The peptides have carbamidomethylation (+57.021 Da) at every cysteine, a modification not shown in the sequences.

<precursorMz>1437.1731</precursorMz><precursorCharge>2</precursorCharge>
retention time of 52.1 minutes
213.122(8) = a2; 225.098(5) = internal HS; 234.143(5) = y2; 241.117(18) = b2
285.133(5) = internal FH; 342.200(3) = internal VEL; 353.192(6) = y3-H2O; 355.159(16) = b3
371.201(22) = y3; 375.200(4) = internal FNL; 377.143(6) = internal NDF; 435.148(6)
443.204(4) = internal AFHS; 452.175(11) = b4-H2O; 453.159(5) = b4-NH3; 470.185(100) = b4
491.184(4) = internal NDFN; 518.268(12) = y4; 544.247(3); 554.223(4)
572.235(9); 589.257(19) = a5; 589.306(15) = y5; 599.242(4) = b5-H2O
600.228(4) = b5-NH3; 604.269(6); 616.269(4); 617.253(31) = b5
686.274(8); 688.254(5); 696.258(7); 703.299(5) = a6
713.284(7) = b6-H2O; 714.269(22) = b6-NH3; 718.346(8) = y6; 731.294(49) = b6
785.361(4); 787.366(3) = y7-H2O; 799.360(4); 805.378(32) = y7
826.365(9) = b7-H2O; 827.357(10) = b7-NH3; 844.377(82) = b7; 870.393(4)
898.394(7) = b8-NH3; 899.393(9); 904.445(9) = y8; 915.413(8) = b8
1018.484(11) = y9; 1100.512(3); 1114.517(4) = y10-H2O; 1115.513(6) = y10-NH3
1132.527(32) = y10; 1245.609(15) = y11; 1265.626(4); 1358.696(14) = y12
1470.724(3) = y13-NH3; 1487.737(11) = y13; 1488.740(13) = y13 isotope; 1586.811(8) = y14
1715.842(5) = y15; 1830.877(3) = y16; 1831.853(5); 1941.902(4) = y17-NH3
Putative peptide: [Delta:H(2)C(2)]-VDNDFNLAQDEVELINNVSEAFHSK - 0.85 / other - 0.15
Precursor error: -6.9 ppm; Matched intensity: 89%; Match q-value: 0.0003; Taxon: Flavobacterium johnsoniae; Measured neutral mass: 2872.332 Da

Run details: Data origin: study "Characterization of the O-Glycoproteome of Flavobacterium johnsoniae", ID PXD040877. Sample: Flavobacterium johnsoniae UW101. Proteolysis: trypsin. MS used: Orbitrap Fusion Lumos.